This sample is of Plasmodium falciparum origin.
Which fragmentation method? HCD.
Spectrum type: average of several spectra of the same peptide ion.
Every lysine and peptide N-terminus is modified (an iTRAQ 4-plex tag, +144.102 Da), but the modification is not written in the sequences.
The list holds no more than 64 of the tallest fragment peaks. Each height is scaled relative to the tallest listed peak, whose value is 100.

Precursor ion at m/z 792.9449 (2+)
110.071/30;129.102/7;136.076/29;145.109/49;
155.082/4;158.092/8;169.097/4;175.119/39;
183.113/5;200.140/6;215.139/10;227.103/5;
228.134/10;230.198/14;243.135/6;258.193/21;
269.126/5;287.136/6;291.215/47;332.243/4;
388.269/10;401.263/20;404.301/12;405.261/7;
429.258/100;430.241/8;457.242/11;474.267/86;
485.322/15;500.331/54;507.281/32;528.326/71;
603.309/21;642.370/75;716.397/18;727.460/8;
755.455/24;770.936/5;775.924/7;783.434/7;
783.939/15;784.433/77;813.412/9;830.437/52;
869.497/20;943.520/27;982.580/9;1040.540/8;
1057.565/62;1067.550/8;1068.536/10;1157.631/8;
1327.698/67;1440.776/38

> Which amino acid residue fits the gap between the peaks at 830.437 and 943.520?
Observed difference: 113.083. Matching residue: leucine or isoleucine (L/I). Residue mass: 113.084.

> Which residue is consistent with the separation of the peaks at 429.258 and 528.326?
Subtraction gives 99.068, which matches the residue mass of valine (V) (99.068).

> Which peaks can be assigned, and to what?
ion	m/z
y1 +R	175.119
y4 +GLE	474.267
y5 +E	603.309
y6 +L	716.397
y7 +N	830.437
y8 +I	943.520
y9 +N	1057.565
y12 +GNV	1327.698
b1 +I	258.193
b3 +GN	429.258
b4 +V	528.326
b5 +N	642.370
b6 +I	755.455
b7 +N	869.497
b8 +L	982.580
y1-NH3	158.092
y2-NH3	287.136
y4-NH3	457.242
y7-NH3	813.412
y9-NH3	1040.540
a1	230.198
a3	401.263
a4	500.331
a6	727.460
parent-H2O 2+	783.939
parent-NH3 2+	784.433
internal NI-CO	200.140
internal LE-CO	215.139
internal NI	228.134
internal LE	243.135
cleaved tag	145.109

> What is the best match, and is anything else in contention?
IGNVNINLEGLER
Assignment confidence: 0.99
Runners-up: none close

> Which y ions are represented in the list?
y1, y4, y5, y6, y7, y8, y9 and y12.

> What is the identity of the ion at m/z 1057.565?
The peak at m/z 1057.565 is assigned to y9, which represents the last 9 residues (NINLEGLER), charge 1+.